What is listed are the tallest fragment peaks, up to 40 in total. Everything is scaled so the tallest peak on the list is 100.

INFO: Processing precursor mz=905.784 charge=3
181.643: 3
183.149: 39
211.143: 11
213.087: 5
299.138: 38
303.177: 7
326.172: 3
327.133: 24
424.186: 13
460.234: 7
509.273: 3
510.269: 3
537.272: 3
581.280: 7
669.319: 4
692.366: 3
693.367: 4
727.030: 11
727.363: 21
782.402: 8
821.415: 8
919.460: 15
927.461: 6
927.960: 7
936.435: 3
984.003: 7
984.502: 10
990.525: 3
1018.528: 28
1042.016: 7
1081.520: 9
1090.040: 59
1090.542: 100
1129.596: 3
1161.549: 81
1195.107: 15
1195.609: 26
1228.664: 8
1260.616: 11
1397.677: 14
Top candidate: YYPIPDITQNIHVPQDEFLEQR 99%
Elemental formula: C124H183N31O38
Calculated mass: 2714.3340 Da
Explained intensity: 81%
Bonds covered: 12 of 21
Protein match: SAGA complex subunit ADA2 (ADA2, Q02336)
Position in protein: 113-134
Organism: Saccharomyces cerevisiae
Measured neutral mass: 2714.330 Da
Annotation: 303.177 [y2], 692.366 [y5], 821.415 [y6], 936.435 [y7], 1161.549 [y9], 581.280 [y9^2], 1260.616 [y10], 1397.677 [y11], 927.461 [y15^2], 984.003 [y16^2], 1090.040 [y18^2], 1195.107 [y20^2], 327.133 [b2], 424.186 [b3], 537.272 [b4], 1081.520 [y18-NH3^2], 299.138 [a2], 509.273 [a4], 183.149 [int(PI-CO)], 211.143 [int(PI)], 213.087 [int(PD)], 326.172 [int(IPD)], 669.319 [int(PDITQN)], 927.960 [y15^2 13C], 984.502 [y16^2 13C], 1090.542 [y18^2 13C], 1195.609 [y20^2 13C]

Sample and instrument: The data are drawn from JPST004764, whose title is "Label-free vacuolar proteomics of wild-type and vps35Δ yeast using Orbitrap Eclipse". The sample was taken from Saccharomyces cerevisiae. Vacuole isolation from stationary-phase cells; digestion with the Preomics iST kit; label-free DDA on an Orbitrap Eclipse with FAIMS (-45/-65 V); Proteome Discoverer search against UniProt yeast, 1% FDR. Conditions of this sample: strain: BY4741; material: isolated vacuoles; genotype: vps35 deletion; time: stationary phase. Proteins were digested with trypsin. For these measurements the instrument was Orbitrap Eclipse and fragmentation was done by HCD.